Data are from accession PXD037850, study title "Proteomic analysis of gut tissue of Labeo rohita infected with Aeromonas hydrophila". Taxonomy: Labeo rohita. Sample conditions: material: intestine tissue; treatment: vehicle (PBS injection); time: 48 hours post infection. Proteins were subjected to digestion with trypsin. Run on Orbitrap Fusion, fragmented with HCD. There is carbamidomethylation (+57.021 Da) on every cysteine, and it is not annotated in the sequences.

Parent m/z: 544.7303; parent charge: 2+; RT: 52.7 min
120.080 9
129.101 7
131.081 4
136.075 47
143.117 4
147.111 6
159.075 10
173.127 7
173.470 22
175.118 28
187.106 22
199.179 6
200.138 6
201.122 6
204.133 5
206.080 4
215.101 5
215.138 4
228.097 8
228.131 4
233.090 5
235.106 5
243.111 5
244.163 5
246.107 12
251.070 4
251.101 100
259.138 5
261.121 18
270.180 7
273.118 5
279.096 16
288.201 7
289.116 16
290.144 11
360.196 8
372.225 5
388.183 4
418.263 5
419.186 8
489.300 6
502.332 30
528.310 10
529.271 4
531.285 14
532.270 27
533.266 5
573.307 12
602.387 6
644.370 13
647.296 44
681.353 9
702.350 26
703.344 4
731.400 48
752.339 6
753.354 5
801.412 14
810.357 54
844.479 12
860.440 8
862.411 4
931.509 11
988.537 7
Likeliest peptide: DYYDIEDR
Conf.: 0.99
Alternatives: none
Modified residues: none
Elemental formula: C47H65N11O19
Calculated monoisotopic mass: 1087.4458 Da
Mass error: +0.2 ppm
Backbone bonds with an ion: 6 of 7
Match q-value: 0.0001
Neutral mass: 1087.446 Da
Peak identities:
120.080 9 ?
129.101 7 ?
131.081 4 ?
136.075 47 imm. Y
143.117 4 ?
147.111 6 ?
159.075 10 ?
173.127 7 ?
173.470 22 ?
175.118 28 y1
187.106 22 ?
199.179 6 ?
200.138 6 ?
201.122 6 ?
204.133 5 ?
206.080 4 ?
215.101 5 ?
215.138 4 ?
228.097 8 ?
228.131 4 ?
233.090 5 ?
235.106 5 ?
243.111 5 ?
244.163 5 ?
246.107 12 ?
251.070 4 ?
251.101 100 a2
259.138 5 ?
261.121 18 ?
270.180 7 ?
273.118 5 y2-NH3
279.096 16 b2
288.201 7 ?
289.116 16 ?
290.144 11 y2
360.196 8 ?
372.225 5 ?
388.183 4 ?
418.263 5 ?
419.186 8 y3
489.300 6 ?
502.332 30 ?
528.310 10 ?
529.271 4 ?
531.285 14 ?
532.270 27 y4
533.266 5 ?
573.307 12 ?
602.387 6 ?
644.370 13 ?
647.296 44 y5
681.353 9 ?
702.350 26 ?
703.344 4 ?
731.400 48 ?
752.339 6 ?
753.354 5 ?
801.412 14 ?
810.357 54 y6
844.479 12 ?
860.440 8 ?
862.411 4 ?
931.509 11 ?
988.537 7 ?
Probable second peptide in the scan: TGSLSLNELR, 2+, precursor 545.30. Ions: b2 at 159.075 | b3 at 246.107 | y2 at 288.201 | y4 at 531.285 | y5 at 644.370 | y6 at 731.400 | y7 at 844.479 | y8 at 931.509 | y9 at 988.537